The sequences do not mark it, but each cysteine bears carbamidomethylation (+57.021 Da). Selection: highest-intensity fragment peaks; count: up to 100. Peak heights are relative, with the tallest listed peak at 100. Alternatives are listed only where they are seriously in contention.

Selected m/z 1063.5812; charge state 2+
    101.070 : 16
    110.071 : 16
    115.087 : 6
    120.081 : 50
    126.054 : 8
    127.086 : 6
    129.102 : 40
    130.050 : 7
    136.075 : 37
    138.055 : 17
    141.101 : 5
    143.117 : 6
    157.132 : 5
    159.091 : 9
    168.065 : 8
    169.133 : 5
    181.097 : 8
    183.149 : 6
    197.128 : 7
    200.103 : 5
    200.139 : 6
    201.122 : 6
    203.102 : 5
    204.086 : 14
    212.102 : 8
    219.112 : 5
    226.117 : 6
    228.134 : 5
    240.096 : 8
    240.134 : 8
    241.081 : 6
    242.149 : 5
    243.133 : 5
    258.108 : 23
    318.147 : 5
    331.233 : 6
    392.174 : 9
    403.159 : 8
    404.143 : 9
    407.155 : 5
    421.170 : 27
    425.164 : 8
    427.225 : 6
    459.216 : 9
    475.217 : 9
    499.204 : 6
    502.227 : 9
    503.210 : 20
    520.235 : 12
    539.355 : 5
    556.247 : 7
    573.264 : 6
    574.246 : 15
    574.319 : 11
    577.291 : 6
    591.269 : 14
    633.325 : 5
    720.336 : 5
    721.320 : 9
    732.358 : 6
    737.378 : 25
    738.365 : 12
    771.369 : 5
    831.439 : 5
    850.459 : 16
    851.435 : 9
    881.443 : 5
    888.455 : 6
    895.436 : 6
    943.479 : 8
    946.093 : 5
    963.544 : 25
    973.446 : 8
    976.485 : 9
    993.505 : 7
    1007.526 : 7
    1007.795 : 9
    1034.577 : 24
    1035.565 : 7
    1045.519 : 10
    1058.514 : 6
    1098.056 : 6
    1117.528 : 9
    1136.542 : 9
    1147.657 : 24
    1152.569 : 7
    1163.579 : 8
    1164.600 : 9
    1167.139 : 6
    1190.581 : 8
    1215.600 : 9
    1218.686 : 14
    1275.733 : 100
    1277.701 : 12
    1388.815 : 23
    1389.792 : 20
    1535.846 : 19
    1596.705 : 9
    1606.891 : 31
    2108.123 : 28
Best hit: QEYVAFLGALALIYNEALK
Conf.: near certain, 99%
Formula: C101H156N22O28
Precursor error: +0.9 ppm
Explained intensity: 58%
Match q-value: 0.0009
Stretches of unproven order: Q1-E2, N15-E16, A17-K19
Assignments: 101.07 a_1+; 120.08 F immonium; 129.10 y_1-H2O+; 136.08 Y immonium; 219.11 internal-AF; 240.10 b_2-H2O+; 241.08 b_2-NH3+; 242.15 internal-LGA; 258.11 b_2+; 331.23 y_3+; 403.16 b_3-H2O+; 404.14 b_3-NH3+; 407.16 internal-YNE; 421.17 b_3+; 502.23 b_4-H2O+; 503.21 b_4-NH3+; 520.24 b_4+; 573.26 b_5-H2O+; 574.25 b_5-NH3+; 574.32 y_5+; 591.27 b_5+; 720.34 b_6-H2O+; 721.32 b_6-NH3+; 737.38 y_6+; 850.46 y_7+; 851.44 b_7+; 963.54 y_8+; 1034.58 y_9+; 1147.66 y_10+; 1163.58 b_11+; 1218.69 y_11+; 1275.73 y_12+; 1388.82 y_13+; 1389.79 b_13+; 1535.85 y_14+; 1606.89 y_15+

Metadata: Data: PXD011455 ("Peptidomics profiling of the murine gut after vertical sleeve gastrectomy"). Source species: Mus musculus. Recorded for this sample: extract: 80% acetonitrile supernatant, HLB solid phase extraction, reduced and alkylated peptides. No protease was added before measurement. The instrument in this experiment was Q Exactive.